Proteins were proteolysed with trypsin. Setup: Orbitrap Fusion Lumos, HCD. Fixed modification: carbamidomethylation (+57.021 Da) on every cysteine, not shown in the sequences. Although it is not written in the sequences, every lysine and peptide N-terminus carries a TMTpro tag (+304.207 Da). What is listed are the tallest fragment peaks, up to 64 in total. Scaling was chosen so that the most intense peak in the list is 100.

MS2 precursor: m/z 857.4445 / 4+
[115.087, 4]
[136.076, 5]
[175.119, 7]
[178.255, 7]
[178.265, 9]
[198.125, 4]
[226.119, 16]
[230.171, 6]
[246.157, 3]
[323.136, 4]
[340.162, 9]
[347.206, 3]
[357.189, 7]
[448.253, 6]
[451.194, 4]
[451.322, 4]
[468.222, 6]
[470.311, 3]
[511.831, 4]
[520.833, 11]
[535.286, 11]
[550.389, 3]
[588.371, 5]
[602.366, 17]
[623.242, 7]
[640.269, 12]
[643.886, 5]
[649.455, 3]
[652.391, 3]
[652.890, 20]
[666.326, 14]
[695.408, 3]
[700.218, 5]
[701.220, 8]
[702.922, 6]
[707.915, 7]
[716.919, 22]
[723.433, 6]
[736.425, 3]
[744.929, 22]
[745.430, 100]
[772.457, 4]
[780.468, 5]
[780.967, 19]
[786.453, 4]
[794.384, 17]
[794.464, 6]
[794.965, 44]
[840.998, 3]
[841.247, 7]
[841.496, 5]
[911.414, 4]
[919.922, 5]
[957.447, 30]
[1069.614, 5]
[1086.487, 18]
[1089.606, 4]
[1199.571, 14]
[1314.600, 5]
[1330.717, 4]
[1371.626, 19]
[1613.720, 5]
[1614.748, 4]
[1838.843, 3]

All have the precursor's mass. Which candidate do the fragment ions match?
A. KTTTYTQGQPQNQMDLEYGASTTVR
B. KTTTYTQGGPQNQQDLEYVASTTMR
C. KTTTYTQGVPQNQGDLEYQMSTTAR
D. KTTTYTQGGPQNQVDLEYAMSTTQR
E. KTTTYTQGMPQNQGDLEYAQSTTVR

Which one? C, KTTTYTQGVPQNQGDLEYQMSTTAR.

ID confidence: 0.99
Peak labels: 745.430: b8^2 | 794.965: b9^2 | 957.447: y8 | 716.919: b7^2 | 652.890: b6^2 | 1371.626: y12 | 1086.487: y9 | 794.384: y7 | 602.366: b5^2 | 226.119: int. PQ | 666.326: y6 | 1199.571: y10 | 640.269: int. PQNQGD | 535.286: y5 | 520.833: b4^2 | 340.162: int. PQN | 175.119: y1 | 707.915: b7-H2O^2 | 468.222: int. PQNQ | 448.253: y4 | 136.076: imm(Y) | 1314.600: y11 | 1613.720: y14 | 643.886: b6-H2O^2 | 919.922: y16^2 | 911.414: y16-NH3^2 | 198.125: int. PQ-CO | 786.453: b9-NH3^2 | 511.831: b4-H2O^2 | 347.206: y3 | 736.425: b8-H2O^2 | 470.311: b3^2 | 246.157: y2 | 1838.843: y16